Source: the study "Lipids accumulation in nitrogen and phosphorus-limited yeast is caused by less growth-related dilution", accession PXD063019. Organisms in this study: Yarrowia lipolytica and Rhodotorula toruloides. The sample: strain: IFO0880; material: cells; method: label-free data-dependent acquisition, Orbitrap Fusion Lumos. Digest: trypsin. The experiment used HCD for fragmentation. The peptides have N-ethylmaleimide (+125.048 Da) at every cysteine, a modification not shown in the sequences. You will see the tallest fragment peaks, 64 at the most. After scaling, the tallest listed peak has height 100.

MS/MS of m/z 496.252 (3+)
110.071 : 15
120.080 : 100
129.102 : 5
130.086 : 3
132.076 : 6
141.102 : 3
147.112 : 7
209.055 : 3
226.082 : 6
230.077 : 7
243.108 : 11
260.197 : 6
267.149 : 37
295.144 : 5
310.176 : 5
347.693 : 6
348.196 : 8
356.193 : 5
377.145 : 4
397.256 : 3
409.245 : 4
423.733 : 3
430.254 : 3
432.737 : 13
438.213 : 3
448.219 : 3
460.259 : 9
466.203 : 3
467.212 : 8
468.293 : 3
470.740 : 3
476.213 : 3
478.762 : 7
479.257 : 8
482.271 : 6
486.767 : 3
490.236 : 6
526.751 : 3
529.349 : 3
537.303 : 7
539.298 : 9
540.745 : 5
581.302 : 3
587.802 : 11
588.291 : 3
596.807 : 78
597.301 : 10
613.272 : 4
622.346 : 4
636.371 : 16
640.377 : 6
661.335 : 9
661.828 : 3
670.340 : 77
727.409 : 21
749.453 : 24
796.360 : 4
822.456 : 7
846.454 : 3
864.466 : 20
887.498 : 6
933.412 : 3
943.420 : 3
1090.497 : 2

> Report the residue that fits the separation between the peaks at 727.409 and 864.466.
Observed difference: 137.057. Matching residue: histidine (H). Residue mass: 137.059.

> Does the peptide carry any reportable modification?
The answer is no.

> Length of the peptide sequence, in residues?
The peptide is 13 residues long.

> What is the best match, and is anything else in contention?
FFDNVHSTAAHLK
Confidence: 0.99

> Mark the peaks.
{"147.112": "y1", "260.197": "y2", "397.256": "y3", "468.293": "y4", "640.377": "y6", "727.409": "y7", "864.466": "y8", "432.737": "y8(2+)", "482.271": "y9(2+)", "539.298": "y10(2+)", "596.807": "y11(2+)", "670.340": "y12(2+)", "295.144": "b2", "1090.497": "b10", "129.102": "y1-18", "130.086": "y1-17", "846.454": "y8-18", "423.733": "y8-18(2+)", "587.802": "y11-18(2+)", "588.291": "y11-17(2+)", "661.335": "y12-18(2+)", "466.203": "b8-17(2+)", "267.149": "a2", "230.077": "internal DN", "377.145": "internal FDN", "476.213": "internal FDNV", "110.071": "immonium H", "120.080": "immonium F"}
Likely also present: NQLVQVYK, charge 2, m/z 496.28; its peaks: b2 243.108, y2 310.176, b3 356.193, y3 409.245, y4 537.303, y5 636.371, y6 749.453